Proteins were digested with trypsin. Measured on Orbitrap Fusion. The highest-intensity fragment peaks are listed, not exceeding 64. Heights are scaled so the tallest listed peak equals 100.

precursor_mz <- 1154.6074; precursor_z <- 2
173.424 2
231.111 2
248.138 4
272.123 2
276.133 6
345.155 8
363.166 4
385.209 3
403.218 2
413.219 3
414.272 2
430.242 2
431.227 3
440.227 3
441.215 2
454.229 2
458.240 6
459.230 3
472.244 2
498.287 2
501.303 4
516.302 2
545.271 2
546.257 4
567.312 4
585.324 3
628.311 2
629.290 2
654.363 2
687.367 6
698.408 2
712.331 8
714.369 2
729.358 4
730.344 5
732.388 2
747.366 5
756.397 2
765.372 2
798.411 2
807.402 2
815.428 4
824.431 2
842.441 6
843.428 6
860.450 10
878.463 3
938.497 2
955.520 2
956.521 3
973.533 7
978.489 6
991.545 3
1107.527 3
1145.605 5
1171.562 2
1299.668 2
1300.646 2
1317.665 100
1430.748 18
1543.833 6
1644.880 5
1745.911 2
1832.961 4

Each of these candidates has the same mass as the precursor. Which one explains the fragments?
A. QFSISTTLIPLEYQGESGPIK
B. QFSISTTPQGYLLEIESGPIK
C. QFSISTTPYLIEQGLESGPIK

A fits best.

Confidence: very strong
Peaks accounted for:
248.138 → a2
276.133 → b2
345.155 → b3-18
363.166 → b3
403.218 → int. ISTT
414.272 → y4
458.240 → b4-18
501.303 → y5
545.271 → b5-18
546.257 → b5-17
687.367 → y7
747.366 → b7-18
765.372 → b7
815.428 → y8
860.450 → b8-18
878.463 → b8
973.533 → y18(2+)
978.489 → y9
991.545 → b9
1107.527 → y10
1145.605 → parent-18(2+)
1299.668 → y12-18
1300.646 → y12-17
1317.665 → y12
1430.748 → y13
1543.833 → y14
1644.880 → y15
1832.961 → y17